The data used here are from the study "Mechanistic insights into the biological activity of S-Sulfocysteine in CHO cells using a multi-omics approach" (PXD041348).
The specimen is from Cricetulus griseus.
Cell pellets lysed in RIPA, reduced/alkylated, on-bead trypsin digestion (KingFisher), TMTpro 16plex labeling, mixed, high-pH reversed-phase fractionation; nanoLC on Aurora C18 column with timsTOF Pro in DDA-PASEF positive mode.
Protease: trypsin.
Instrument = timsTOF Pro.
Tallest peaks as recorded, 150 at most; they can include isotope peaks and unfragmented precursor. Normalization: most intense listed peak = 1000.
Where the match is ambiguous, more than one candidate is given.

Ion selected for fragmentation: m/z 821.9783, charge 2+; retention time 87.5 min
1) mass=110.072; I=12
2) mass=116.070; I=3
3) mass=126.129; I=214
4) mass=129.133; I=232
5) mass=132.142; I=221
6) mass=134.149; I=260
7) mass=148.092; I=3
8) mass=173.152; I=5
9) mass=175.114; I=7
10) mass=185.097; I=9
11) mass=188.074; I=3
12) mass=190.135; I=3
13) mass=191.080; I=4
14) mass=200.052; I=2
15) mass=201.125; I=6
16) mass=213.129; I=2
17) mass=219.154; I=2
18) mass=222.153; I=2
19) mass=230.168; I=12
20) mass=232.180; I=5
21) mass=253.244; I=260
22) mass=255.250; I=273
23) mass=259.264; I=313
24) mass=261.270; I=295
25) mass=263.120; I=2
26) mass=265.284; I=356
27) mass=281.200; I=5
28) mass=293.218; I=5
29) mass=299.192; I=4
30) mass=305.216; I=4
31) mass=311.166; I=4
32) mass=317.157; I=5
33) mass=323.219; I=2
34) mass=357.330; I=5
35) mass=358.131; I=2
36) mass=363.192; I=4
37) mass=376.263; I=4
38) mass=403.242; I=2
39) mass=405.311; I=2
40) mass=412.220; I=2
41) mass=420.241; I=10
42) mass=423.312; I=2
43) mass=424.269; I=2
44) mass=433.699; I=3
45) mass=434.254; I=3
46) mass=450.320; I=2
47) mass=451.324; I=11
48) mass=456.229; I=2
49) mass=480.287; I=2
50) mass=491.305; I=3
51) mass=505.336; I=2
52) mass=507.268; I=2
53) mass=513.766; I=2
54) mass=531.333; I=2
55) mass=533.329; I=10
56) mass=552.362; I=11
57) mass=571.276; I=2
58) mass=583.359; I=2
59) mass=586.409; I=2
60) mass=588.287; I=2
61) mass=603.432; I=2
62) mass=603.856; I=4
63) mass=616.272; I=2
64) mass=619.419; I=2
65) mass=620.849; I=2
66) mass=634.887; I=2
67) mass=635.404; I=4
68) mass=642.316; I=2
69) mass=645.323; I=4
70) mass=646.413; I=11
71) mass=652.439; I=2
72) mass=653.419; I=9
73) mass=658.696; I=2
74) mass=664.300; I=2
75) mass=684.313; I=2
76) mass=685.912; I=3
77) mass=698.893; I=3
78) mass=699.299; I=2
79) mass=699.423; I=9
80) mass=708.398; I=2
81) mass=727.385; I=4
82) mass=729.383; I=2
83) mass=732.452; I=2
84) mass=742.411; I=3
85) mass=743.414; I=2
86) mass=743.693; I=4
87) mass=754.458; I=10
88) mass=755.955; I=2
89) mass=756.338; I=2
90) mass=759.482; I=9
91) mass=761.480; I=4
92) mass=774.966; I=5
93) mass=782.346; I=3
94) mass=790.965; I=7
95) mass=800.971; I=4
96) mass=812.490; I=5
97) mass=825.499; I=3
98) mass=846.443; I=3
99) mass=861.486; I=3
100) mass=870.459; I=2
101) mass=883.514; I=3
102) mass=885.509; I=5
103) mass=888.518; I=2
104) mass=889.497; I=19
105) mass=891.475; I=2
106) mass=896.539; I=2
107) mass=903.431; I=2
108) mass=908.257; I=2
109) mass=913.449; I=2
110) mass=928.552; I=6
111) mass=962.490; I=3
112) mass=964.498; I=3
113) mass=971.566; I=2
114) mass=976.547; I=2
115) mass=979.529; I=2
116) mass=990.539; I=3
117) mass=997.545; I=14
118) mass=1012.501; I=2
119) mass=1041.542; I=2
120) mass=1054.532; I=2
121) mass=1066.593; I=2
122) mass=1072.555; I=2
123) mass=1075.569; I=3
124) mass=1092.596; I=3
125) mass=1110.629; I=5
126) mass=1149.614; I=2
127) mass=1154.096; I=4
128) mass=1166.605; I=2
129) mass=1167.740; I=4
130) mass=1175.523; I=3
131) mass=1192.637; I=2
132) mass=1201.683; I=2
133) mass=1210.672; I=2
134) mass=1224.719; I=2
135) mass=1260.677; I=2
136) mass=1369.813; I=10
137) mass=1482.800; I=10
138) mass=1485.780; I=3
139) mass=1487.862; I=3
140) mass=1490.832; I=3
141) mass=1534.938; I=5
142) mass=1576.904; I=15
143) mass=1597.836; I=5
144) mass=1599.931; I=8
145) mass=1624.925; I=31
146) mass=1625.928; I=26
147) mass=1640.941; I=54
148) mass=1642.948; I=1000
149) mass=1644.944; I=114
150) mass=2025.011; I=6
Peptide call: (tmtpro)-DIINETTTK(tmtpro) (fairly high, 90%)
Monoisotopic mass: 1641.9434 Da
Error: -0.9 ppm
Intensity explained: 49%
Bonds covered: 8 of 8
Order not fixed by the main ion series: none
Fragment matches: 451.324 y1, 552.362 y2, 653.419 y3, 754.458 y4, 883.514 y5, 997.545 y6, 1110.629 y7, 420.241 b1, 533.329 b2, 646.413 b3, 889.497 b5, 990.539 b6, 1192.637 b8, 635.404 y3-H2O, 979.529 y6-H2O, 603.856 y8-NH3²⁺, 505.336 a2, 1642.948 precursor, 305.216 cleaved tag, 126.129 reporter ion, 129.133 reporter ion, 132.142 reporter ion, 134.149 reporter ion